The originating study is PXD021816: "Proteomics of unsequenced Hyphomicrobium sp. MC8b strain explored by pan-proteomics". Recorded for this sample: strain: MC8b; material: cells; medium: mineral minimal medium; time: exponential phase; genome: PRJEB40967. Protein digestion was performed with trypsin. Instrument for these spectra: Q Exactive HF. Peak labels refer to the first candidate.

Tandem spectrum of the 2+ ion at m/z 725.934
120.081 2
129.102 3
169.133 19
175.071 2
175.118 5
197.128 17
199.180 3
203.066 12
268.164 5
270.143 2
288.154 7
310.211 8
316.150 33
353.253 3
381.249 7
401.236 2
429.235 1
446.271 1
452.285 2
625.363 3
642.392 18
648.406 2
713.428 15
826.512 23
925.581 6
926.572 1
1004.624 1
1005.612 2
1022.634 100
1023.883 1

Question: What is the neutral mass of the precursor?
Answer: 1449.853 Da, from (m/z − 1.00728) × 2.

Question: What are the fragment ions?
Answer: 169.133 = int PV-CO, 175.071 = a2, 175.118 = y1, 197.128 = int PV, 203.066 = b2, 268.164 = int APV, 288.154 = a3, 310.211 = int IPV, 316.150 = b3, 381.249 = int PVIA, 401.236 = a4, 429.235 = b4, 446.271 = y4, 642.392 = y6, 713.428 = y7, 826.512 = y8, 925.581 = y9, 1004.624 = y10-H2O, 1022.634 = y10

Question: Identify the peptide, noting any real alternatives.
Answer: {"SDLIPVIAPVAISR": 0.99}

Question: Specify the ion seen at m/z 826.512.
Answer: m/z 826.512 is assigned as y8, that is, the last 8 residues (IAPVAISR), charge 1+.